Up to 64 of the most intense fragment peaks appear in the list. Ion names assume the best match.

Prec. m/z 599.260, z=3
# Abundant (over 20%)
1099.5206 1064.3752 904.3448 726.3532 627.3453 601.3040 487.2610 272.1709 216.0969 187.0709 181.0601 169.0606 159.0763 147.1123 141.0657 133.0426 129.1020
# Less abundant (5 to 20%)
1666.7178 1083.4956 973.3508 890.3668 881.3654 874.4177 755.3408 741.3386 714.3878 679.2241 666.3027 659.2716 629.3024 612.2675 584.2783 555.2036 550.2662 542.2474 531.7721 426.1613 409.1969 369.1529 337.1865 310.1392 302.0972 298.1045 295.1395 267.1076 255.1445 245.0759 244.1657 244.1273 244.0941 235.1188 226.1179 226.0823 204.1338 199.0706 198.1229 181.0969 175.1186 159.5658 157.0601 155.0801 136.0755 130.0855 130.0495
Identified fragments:
imm C(cam): 133.04
a2: 159.08
b2-H2O: 169.06
y1: 175.12
b2: 187.07
internal PQ-CO: 198.12
internal SQ: 216.10
internal PQ: 226.12
internal HP: 235.12
internal ED: 245.08
y2-NH3: 255.14
internal EH: 267.11
y2: 272.17
b3-H2O: 298.10
internal GED: 302.10
y4: 487.26
y9++: 550.27
y5-NH3: 584.28
y5: 601.30
b6-H2O: 679.22
y6: 714.39
y7: 874.42
b8-H2O: 904.34
b9-H2O: 1064.38
y9: 1099.52
y14: 1666.72
Candidate peptides:
1. EGEDEHPQC[Carbamidomethyl]LNSQPR | 99%
Theoretical neutral mass: 1794.7591 Da
Explained intensity: 54%
Bond coverage: 9 of 14
Protein match: Leukocyte immunoglobulin-like receptor subfamily A member 1 (LILRA1, O75019)
Protein positions: 159-173
Protein's organism: Homo sapiens

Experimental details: This one is from Homo sapiens. Sample details: material: cerebrospinal fluid. Protease used: trypsin. What were the spectra measured on? Q Exactive. Peaks come from MaxQuant's processed lists, in which most multiply charged fragments are given as 1+.